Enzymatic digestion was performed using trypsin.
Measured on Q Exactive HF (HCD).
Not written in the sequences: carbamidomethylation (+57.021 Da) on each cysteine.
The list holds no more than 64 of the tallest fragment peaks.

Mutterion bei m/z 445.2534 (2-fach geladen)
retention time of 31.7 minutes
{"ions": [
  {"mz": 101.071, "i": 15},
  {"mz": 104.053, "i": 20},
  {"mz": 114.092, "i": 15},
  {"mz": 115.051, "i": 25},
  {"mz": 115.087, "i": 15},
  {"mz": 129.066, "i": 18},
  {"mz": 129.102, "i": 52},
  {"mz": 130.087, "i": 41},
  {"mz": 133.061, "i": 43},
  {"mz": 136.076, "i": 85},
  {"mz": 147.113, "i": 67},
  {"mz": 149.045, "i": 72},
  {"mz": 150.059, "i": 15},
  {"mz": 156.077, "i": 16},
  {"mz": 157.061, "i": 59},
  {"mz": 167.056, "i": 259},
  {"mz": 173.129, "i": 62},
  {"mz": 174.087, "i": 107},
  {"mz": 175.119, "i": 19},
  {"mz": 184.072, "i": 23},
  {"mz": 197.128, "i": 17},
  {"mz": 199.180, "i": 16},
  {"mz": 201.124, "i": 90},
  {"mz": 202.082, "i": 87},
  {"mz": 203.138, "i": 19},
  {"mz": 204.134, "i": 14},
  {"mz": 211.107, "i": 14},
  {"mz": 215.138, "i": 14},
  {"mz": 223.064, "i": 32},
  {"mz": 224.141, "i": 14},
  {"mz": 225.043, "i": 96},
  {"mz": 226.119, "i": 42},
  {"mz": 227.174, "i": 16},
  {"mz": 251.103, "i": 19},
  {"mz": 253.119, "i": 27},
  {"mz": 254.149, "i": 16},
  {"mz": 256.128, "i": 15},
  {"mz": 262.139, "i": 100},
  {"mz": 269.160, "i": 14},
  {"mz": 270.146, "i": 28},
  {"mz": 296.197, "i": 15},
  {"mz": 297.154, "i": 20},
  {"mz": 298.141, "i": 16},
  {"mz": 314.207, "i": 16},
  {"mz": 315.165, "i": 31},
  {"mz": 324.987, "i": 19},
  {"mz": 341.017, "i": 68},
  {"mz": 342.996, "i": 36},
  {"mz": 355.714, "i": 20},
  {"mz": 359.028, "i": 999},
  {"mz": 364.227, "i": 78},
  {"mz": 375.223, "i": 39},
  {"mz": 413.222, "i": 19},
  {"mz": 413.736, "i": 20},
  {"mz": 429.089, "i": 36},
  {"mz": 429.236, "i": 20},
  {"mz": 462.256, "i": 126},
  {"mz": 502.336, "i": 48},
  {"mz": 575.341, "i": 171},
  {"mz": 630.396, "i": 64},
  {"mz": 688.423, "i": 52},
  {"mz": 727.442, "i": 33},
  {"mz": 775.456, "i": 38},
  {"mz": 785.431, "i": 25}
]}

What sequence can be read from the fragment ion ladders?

Precursor m/z = 445.2534, charge = 2+, neutral mass = 888.492 Da.

The y ions, taken from the C-terminus, build up from water plus a proton (19.018):
y1 147.113: +128.095 = K
y2 262.139: +115.026 = D
y3 375.223: +113.084 = L/I
y4 462.256: +87.033 = S
y5 575.341: +113.085 = L/I
y6 688.423: +113.082 = L/I
y7 775.456: +87.033 = S
Step from the final y ion to the whole peptide (MH+): 114.04 = N

b series, read from the N-terminus, beginning at a proton (1.007):
b2 202.082: +201.075 = a gap (could be N + S, in either order)
b3 315.165: +113.083 = L/I

The matching peptide is NSLLSLDK; 888.492 Da is its calculated mass. Telling L from I takes more than these masses.

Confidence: 0.99
Fragment annotation: 129.102 = y1-H2O, 130.087 = y1-NH3, 147.113 = y1, 174.087 = a2, 184.072 = b2-H2O, 202.082 = b2, 262.139 = y2, 296.197 = internal SLL-H2O, 297.154 = b3-H2O, 298.141 = b3-NH3, 314.207 = internal SLL, 315.165 = b3, 375.223 = y3, 429.236 = internal LSLD, 462.256 = y4, 575.341 = y5, 688.423 = y6, 775.456 = y7